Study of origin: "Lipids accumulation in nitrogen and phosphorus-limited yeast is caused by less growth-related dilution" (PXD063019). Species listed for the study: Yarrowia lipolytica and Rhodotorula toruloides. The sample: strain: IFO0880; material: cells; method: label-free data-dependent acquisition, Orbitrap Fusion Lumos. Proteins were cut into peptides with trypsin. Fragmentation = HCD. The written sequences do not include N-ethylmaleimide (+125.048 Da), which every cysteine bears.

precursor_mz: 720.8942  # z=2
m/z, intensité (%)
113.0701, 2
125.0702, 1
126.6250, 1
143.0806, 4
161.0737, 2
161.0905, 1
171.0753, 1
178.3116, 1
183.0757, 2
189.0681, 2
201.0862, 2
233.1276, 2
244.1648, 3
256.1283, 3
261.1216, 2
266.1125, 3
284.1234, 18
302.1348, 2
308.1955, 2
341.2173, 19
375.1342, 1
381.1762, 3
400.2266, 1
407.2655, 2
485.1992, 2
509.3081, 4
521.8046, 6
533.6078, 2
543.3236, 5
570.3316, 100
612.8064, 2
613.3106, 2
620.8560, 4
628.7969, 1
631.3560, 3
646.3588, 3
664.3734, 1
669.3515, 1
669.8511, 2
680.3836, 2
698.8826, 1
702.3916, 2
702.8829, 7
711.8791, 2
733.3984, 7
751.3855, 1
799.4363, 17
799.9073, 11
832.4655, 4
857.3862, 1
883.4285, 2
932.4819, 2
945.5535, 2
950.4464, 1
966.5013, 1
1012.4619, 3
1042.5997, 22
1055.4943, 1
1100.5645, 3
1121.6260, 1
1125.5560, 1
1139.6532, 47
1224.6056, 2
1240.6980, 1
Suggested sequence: (ac)-ASTPPLVSHPAPPK - firm
Chemical formula: C66H105N17O19 | Error: -2.4 ppm | Explained intensity: 72% | Cleavages seen: 11 of 13 | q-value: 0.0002 | Precursor neutral mass: 1439.774 Da
What each peak is: y2 = 244.1648, y3 = 341.2173, y5 = 509.3081, y6 = 646.3588, y7 = 733.3984, y8 = 832.4655, y9 = 945.5535, y10 = 1042.5997, y10(2+) = 521.8046, y11 = 1139.6532, y11(2+) = 570.3316, y12 = 1240.6980, y12(2+) = 620.8560, y13(2+) = 664.3734, b2 = 201.0862, b3 = 302.1348, b9 = 932.4819, b11 = 1100.5645, b2-18 = 183.0757, b3-18 = 284.1234, b4-18 = 381.1762, internal-PPL = 308.1955, internal-PPLV = 407.2655, internal-PPLVSH = 631.3560